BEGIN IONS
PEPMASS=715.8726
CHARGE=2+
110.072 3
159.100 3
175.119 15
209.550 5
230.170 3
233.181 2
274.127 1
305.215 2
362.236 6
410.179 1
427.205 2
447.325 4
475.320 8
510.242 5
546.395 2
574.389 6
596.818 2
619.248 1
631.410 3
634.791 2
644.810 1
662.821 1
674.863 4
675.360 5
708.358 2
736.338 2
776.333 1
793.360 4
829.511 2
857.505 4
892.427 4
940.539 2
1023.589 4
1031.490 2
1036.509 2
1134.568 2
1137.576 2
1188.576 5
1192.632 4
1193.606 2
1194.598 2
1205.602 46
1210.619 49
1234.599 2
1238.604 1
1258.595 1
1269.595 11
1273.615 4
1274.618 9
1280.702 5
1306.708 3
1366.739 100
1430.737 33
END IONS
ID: [+304.2071]-GIVGPEM[+15.9949]HDR [fairly confident]
Modifications: a TMTpro tag on the N-terminus and oxidation on M7
Molecular formula: C54[13C]7H100N16[15N]2O19S
Theoretical neutral mass: 1429.7308 Da
Backbone bonds with an ion: 7 of 9
Species: Python bivittatus
Interpreted peaks: y1 175.119; y3 427.205; b1 362.236; b2 475.320; b3 574.389; b4 631.410; b6 857.505; y3-NH3 410.179; y4-CH4SO 510.242; y6-CH4SO 736.338; y7-CH4SO 793.360; y8-CH4SO 892.427; b7-CH4SO 940.539; b9-CH4SO 1192.632; a2 447.325; a3 546.395; a6 829.511; prec 1430.737; imm. H 110.072; tag ion 305.215

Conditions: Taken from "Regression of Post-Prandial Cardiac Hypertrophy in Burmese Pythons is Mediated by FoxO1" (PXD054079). The sample was prepared from Python bivittatus. The digestion used trypsin. Recorded on Q Exactive HF-X. Peaks come from MaxQuant's processed lists, in which most multiply charged fragments are given as 1+.